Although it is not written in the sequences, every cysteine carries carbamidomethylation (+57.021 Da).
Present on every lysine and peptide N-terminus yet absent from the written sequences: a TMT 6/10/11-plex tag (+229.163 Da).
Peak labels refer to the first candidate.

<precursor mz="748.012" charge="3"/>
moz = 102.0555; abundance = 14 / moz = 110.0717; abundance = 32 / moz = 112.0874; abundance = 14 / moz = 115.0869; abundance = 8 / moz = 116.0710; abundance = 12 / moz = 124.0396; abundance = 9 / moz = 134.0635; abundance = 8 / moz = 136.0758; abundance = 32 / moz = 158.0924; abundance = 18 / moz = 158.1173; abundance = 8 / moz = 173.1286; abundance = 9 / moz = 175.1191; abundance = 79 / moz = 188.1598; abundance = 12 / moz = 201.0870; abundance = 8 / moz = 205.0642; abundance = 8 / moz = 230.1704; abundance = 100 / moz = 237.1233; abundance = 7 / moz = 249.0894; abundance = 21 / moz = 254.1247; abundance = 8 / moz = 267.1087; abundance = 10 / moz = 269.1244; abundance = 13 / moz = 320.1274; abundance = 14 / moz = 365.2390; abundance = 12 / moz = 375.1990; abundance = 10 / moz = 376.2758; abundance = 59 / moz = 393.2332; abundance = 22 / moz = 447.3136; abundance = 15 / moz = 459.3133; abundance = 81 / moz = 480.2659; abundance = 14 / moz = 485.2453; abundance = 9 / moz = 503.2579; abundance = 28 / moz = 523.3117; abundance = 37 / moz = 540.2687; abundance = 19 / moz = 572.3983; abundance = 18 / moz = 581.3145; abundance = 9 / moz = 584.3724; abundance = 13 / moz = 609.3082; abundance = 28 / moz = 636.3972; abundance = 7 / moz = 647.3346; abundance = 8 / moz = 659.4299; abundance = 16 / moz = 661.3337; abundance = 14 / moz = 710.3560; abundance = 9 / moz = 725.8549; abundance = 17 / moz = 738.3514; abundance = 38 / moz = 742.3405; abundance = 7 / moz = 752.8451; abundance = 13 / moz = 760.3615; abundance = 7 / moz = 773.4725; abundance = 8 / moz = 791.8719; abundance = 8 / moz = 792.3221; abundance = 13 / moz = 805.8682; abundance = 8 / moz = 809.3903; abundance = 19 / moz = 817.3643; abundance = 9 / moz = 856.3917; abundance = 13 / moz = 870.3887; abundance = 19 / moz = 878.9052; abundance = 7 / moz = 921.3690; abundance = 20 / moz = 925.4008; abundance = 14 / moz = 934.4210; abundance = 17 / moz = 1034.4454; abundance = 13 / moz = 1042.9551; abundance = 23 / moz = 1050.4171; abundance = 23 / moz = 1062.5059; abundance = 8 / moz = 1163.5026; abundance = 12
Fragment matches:
102.06 → immonium E
112.09 → immonium R-NH3
136.08 → immonium Y
158.09 → y1-NH3
175.12 → y1
201.09 → EA internal
230.17 → whole tag
365.24 → a1
375.20 → y3
393.23 → b1
480.27 → b2
485.25 → y4-H2O
503.26 → y4
540.27 → b7^2
581.31 → a3
609.31 → b3
661.33 → b9^2
710.36 → a4
725.85 → b10^2
738.35 → b4
742.34 → parent-NH3^3
752.85 → y12^2
805.87 → b11^2
809.39 → b5
817.36 → y13^2
870.39 → b12^2
921.37 → y7
925.40 → y15^2
934.42 → b13^2
1050.42 → y8
1062.51 → b7-NH3
1163.50 → y9
Sequences that fit:
1) YSEEANRIEECEQAER | confident
Matched intensity: 56%
Bond coverage: 13 of 15
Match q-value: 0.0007
From protein: ERO1-like protein alpha (Ero1a, Q8R180)
Observed mass: 2241.014 Da

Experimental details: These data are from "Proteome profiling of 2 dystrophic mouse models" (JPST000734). Species of origin: Mus musculus. Recorded for this sample: strain: C57BL/6 background; material: tibialis anterior muscle; health: mixed: healthy and Duchenne muscular dystrophy models; time: 16 weeks of age; multiplexed genotypes: wild type, mdx, mdx52 (3 mice each); fraction: IEF fraction 30. Enzyme: trypsin. The instrument was Q Exactive, and the fragmentation method was HCD.